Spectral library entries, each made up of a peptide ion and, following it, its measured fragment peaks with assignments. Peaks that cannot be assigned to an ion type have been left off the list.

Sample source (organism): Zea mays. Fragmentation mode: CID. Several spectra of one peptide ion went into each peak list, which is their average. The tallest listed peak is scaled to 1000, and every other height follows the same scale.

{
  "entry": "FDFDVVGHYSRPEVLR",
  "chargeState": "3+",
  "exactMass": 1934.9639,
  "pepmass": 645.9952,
  "peakList": [[235.100, 69, "a2"], [263.100, 106, "b2"], [477.187, 89, "int. DFDV"], [507.180, 150, "b4-H2O"], [510.273, 64, "y8^2+"], [525.191, 215, "b4"], [558.618, 324, "y14^3+"], [584.249, 67, "b10^2+"], [596.267, 165, "a5"], [596.957, 122, "y15^3+"], [598.305, 59, "y10-H2O^2+"], [598.812, 94, "y10-NH3^2+"], [607.320, 619, "y10^2+"], [607.818, 647, "y10^2+ 13C"], [613.360, 163, "y5"], [624.254, 210, "b5"], [639.982, 85, "precursor-H2O^3+"], [640.313, 250, "precursor-NH3^3+"], [640.656, 59, "precursor-NH3^3+ 13C"], [648.340, 72, "y11-NH3^2+"], [656.849, 815, "y11^2+"], [706.382, 461, "y12^2+"], [755.383, 87, "y13-NH3^2+"], [763.895, 964, "y13^2+"], [837.433, 1000, "y14^2+"]]
}
Estimated confidence: 99%

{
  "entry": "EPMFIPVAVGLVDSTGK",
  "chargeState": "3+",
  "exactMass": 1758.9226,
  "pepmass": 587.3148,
  "peakList": [[392.207, 137, "y4"], [424.246, 63, "int. PVAVG"], [487.194, 309, "b4-H2O"], [505.205, 148, "b4"], [507.236, 389, "y5"], [600.273, 287, "b5-H2O"], [606.300, 405, "y6"], [618.284, 571, "b5"], [715.334, 192, "b6"], [758.388, 73, "y8-H2O"], [776.404, 1000, "y8"], [814.410, 201, "b7"], [867.427, 103, "b8-H2O"], [885.436, 241, "b8"], [946.507, 195, "y10"], [947.513, 226, "y10 13C"]]
}
Estimated confidence: 99%

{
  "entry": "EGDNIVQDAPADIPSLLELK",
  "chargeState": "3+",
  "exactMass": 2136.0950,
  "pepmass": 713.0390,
  "peakList": [[400.243, 140, "y7^2+"], [501.221, 91, "a5"], [511.208, 117, "b5-H2O"], [529.216, 154, "b5"], [540.293, 96, "int. PSLLE"], [598.341, 249, "y11^2+"], [610.272, 91, "b6-H2O"], [611.264, 87, "b6-NH3"], [628.284, 156, "b6"], [702.428, 90, "y6"], [756.342, 75, "b7"], [795.938, 110, "y15-H2O^2+"], [799.480, 1000, "y7"], [871.367, 185, "b8"], [912.567, 81, "y8"], [924.390, 78, "b9-H2O"], [925.382, 74, "b9-NH3"], [942.403, 225, "b9"], [1027.590, 99, "y9"], [1098.627, 92, "y10"], [1195.678, 108, "y11"], [1196.682, 117, "y11 13C"], [1225.518, 96, "b12"]]
}
Estimated confidence: 99%